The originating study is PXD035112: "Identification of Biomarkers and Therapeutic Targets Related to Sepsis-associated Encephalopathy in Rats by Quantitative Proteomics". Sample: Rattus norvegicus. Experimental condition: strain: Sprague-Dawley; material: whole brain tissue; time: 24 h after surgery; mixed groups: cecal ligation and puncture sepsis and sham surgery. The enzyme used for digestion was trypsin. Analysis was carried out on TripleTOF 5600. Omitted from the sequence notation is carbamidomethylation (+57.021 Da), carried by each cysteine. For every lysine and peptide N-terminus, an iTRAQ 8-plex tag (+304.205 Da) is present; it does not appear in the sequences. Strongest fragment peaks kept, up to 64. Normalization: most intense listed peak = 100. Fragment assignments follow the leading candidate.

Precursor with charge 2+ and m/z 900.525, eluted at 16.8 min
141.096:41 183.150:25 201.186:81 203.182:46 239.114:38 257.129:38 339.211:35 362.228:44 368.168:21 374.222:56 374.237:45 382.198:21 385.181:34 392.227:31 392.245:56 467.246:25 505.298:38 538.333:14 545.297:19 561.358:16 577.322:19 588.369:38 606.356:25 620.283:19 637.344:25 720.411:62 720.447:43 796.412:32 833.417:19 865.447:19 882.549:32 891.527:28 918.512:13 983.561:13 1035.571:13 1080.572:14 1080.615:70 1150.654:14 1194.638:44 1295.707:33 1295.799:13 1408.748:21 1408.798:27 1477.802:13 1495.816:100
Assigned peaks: 1495.82 b11-NH3, 1080.62 y9, 720.41 b4, 392.25 b1, 1194.64 y10, 588.37 b3-H2O, 385.18 int. QQQ, 1295.71 y11, 891.53 precursor-H2O++, 1408.80 y12, 918.51 b6, 983.56 y8
Peptide matches:
  SLTNPTPIQQQLR - confident
Mods: only the fixed ones
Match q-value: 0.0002
Precursor neutral mass: 1799.035 Da